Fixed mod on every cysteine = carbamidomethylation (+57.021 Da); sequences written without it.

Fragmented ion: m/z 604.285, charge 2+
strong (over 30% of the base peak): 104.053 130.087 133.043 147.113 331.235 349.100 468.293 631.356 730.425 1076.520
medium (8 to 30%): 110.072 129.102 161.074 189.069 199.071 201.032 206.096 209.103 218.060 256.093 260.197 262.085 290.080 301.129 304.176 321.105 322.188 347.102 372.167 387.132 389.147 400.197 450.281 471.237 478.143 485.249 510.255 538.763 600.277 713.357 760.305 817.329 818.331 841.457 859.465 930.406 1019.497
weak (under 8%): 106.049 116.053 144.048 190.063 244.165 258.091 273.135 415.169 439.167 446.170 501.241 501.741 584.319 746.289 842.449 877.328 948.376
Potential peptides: {"MGCEVYHALK": "99%"}
Chemical formula: C52H82N14O15S2 | Matched intensity: 83% | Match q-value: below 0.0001 | Order taken from the database: none
Ions assigned: 104.053 = immonium M | 133.043 = immonium C(cam) | 147.113 = y1+ | 631.356 = y5+ | 468.293 = y4+ | 1076.520 = y9+ | 730.425 = y6+ | 349.100 = b3+ | 331.235 = y3+ | 130.087 = y1-NH3+ | 859.465 = y7+ | 129.102 = y1-H2O+ | 189.069 = b2+ | 209.103 = int HA | 218.060 = int GC | 372.167 = int YHA | 260.197 = y2+ | 110.072 = immonium H | 290.080 = int CE | 347.102 = int GCE | 301.129 = int YH | 161.074 = a2+ | 1019.497 = y8+ | 471.237 = int VYHA | 538.763 = y9++ | 322.188 = int HAL | 478.143 = b4+ | 389.147 = int CEV | 510.255 = y8++ | 262.085 = int CE-CO | 485.249 = int YHAL | 841.457 = y7-H2O+ | 321.105 = a3+ | 450.281 = y4-H2O+ | 400.197 = int VYH | 948.376 = b8+ | 501.741 = y8-NH3++ | 446.170 = int GCEV | 877.328 = b7+ | 439.167 = b7++ | 190.063 = int GC-CO | 273.135 = int YH-CO

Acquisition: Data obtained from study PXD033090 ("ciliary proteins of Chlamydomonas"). organism=Chlamydomonas reinhardtii. Experimental condition: strain: 21gr (CC-1690, mt+); genotype: wild type; material: cilia. The protease used was trypsin. Acquisition: HCD on Q Exactive HF.